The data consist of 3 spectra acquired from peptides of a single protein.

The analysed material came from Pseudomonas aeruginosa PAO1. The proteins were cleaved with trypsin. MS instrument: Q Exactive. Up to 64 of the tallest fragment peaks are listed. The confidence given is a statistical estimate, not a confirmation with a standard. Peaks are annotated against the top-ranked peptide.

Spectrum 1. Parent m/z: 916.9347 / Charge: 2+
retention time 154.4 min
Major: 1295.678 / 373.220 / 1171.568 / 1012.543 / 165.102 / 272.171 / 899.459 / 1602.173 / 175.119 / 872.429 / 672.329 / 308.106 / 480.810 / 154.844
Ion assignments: 175.119 -> y1; 308.106 -> b2; 373.220 -> y3; 672.329 -> y6; 899.459 -> y8; 1012.543 -> y9; 1295.678 -> y11
Interpretation: FC[Carbamidomethyl]ETPWLLNPSDPTR - near certain

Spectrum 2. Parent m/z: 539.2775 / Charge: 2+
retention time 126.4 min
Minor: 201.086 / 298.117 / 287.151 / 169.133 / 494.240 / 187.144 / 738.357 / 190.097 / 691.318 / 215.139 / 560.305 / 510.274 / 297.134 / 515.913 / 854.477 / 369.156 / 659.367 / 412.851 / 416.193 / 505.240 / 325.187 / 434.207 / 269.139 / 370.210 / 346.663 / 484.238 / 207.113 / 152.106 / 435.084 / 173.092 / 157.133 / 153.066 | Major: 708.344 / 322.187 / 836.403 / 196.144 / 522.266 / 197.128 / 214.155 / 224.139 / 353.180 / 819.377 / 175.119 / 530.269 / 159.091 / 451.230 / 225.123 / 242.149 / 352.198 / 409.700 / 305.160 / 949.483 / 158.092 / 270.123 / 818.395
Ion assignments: 158.092 -> y1-NH3; 159.091 -> imm(W); 173.092 -> internal AE-CO; 175.119 -> y1; 201.086 -> internal AE; 214.155 -> a2; 224.139 -> b2-H2O; 225.123 -> b2-NH3; 242.149 -> b2; 305.160 -> y2-NH3; 322.187 -> y2; 352.198 -> b3-H2O; 353.180 -> b3-NH3; 370.210 -> b3; 409.700 -> y6-H2O^2; 434.207 -> y3-NH3; 451.230 -> y3; 505.240 -> y4-NH3; 522.266 -> y4; 530.269 -> p-H2O^2; 691.318 -> y5-NH3; 708.344 -> y5; 738.357 -> b6-H2O; 818.395 -> y6-H2O; 819.377 -> y6-NH3; 836.403 -> y6; 949.483 -> y7
Interpretation: QLQWAEFR - near certain

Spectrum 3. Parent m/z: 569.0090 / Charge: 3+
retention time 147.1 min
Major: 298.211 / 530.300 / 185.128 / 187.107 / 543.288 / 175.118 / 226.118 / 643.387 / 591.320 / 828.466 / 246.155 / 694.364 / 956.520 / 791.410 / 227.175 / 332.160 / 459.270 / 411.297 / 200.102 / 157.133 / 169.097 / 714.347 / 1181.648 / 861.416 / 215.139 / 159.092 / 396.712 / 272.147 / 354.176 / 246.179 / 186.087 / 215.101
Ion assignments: 157.133 -> a2; 175.118 -> y1; 185.128 -> b2; 186.087 -> internal QG; 226.118 -> internal PQ; 227.175 -> internal LL; 246.155 -> y2; 298.211 -> b3; 354.176 -> internal PQQ; 411.297 -> b4; 459.270 -> y4; 530.300 -> y5; 591.320 -> y11^2; 643.387 -> y6; 828.466 -> y8; 956.520 -> y9; 1181.648 -> y11
Interpretation: IALLLPQQGQLANVAR - near certain

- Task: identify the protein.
  Penicillin-binding protein activator (PA4423, Q9HVZ2).

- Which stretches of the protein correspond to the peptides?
  IALLLPQQGQLANVAR (252-267), FCETPWLLNPSDPTR (511-525), QLQWAEFR (585-592).

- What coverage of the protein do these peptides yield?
  39 of 604 residues, which is 6%.